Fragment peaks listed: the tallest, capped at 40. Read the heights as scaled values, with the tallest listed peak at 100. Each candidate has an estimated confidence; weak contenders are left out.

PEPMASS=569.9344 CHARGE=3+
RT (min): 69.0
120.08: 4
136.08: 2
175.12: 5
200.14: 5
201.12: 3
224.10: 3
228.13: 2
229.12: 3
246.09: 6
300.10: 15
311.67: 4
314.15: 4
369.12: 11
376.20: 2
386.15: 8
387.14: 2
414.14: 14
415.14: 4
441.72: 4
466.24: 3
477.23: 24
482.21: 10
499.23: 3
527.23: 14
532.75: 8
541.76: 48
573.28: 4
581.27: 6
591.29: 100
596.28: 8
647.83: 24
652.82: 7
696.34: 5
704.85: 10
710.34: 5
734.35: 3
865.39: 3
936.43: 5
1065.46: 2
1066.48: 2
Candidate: (pyro)-EGMNIVEAMERFGSR
Probability: 75%
Observed mass: 1706.781 Da
Fragment annotation: 120.08 F immonium, 175.12 y1, 200.14 int(NI-CO), 201.12 int(VE-CO), 228.13 int(NI), 229.12 int(VE), 246.09 int(MN), 300.10 b3, 311.67 y5^2+, 376.20 y6^2+, 386.15 a4, 414.14 b4, 441.72 y7^2+, 466.24 y4, 477.23 y8^2+, 499.23 a5, 527.23 b5, 532.75 y9-H2O^2+, 541.76 y9^2+, 591.29 y10^2+, 647.83 y11^2+, 696.34 y12-NH3^2+, 704.85 y12^2+, 734.35 y6-NH3, 865.39 y7-NH3, 936.43 y8-NH3

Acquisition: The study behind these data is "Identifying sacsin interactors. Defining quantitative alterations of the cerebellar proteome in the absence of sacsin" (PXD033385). Species listed for the study: Homo sapiens and Mus musculus. The sample: strain: C57BL/6; material: cerebellum; genotype: wild type; extract: whole tissue lysate (8 M urea); method: Orbitrap Exploris 480. Proteins were cut into peptides with trypsin. Fragmentation technique: HCD.